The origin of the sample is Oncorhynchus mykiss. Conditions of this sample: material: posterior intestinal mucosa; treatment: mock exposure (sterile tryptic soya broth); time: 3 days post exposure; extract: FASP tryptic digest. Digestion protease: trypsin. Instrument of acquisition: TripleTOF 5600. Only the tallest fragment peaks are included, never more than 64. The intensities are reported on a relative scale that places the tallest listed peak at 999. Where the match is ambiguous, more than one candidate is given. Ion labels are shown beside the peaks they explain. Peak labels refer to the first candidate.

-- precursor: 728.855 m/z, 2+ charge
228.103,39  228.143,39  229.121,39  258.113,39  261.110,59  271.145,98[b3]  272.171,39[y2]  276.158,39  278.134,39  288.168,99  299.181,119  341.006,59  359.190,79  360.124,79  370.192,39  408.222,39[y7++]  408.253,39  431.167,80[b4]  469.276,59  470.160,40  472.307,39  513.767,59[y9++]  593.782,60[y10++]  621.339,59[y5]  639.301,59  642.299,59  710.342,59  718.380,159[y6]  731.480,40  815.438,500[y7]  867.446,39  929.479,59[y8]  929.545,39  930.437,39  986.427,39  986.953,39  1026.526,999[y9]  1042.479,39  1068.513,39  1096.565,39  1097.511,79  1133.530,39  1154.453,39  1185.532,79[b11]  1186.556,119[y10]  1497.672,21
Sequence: AAQC[Carbamidomethyl]PNPPSYVPR
Chance of being right: 0.99
Other possibilities: none close
PTMs: carbamidomethylation on C4
Elemental formula: C63H97N19O19S
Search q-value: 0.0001
Measured neutral mass: 1455.695 Da